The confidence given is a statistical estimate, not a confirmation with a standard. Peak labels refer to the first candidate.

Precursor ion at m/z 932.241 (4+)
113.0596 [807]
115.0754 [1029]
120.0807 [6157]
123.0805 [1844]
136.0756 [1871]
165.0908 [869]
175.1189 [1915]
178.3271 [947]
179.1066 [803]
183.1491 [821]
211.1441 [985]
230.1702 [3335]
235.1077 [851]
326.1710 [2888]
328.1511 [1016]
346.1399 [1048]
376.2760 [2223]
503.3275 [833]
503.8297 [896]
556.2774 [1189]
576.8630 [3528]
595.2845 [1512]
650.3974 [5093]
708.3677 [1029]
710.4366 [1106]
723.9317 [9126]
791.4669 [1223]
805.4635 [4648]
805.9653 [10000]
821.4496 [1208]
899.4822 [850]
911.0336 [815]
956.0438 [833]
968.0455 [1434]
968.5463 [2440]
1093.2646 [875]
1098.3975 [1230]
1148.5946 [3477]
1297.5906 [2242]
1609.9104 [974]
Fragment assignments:
Imm-F: 120.0807
Imm-Y: 136.0756
y1: 175.1189
int(PL-CO): 183.1491
int(PL): 211.1441
tag ion: 230.1702
int(FS): 235.1077
int(PLD): 326.1710
int(PTE): 328.1511
b5++: 503.3275
b5++ iso1: 503.8297
b6++: 576.8630
y5: 595.2845
b7++: 650.3974
y6: 708.3677
b8++: 723.9317
b9++: 805.4635
y7: 821.4496
b12++: 968.0455
b12++ iso1: 968.5463
y10: 1148.5946
y11: 1297.5906
b9: 1609.9104
First choice: (+229.16)-GK(+229.16)YVVFFFYPLDFTFVC(+45.99)PTEIIAFSDR (90%)
Calculated monoisotopic mass: 3724.9120 Da
Share of listed intensity explained: 68%
Cleavages seen: 12 of 26
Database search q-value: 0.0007
Order not fixed by the main ion series: G1-V5, P10-D12, F13-V16, P18-E20, A23-D26

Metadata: The origin of the sample is Mus musculus. The sample: strain: C57BL/6J; material: quadriceps muscle; extract: TiO2 phosphopeptide enrichment (acetyl-lysine flow-through); sex: male; mixed groups: young, aged, aged + Corylin, pooled reference. The digesting enzyme was trypsin. The instrument used was Orbitrap Fusion Lumos.